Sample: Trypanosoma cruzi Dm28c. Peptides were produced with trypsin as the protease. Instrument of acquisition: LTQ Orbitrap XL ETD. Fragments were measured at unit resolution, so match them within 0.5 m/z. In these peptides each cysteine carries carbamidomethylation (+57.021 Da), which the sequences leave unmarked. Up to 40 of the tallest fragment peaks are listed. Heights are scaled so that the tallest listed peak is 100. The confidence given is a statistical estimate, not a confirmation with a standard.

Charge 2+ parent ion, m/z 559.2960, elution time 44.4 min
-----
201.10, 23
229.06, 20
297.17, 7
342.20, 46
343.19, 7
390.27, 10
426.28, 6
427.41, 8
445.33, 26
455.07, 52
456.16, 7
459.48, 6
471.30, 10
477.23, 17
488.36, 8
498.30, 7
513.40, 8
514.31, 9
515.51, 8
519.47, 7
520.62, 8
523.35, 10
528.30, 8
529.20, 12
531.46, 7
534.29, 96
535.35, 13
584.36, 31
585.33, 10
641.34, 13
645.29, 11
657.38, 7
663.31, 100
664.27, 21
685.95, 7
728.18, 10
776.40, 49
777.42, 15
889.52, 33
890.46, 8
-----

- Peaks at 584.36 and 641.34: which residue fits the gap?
  The observed gap, 56.98, agrees with the residue mass of glycine (G), 57.02.

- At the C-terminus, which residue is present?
  That is arginine (R).

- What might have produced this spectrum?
  DILLEGSTNR - firm, 99%

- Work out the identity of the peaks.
  201.10: a2; 229.06: b2; 342.20: b3; 390.27: y3; 427.41: a4; 445.33: y8++; 477.23: y4; 534.29: y5; 535.35: y5 M+1; 584.36: b5; 585.33: b5 M+1; 641.34: b6; 645.29: y6-H2O; 663.31: y6; 664.27: y6 M+1; 776.40: y7; 777.42: y7 M+1; 889.52: y8; 890.46: y8 M+1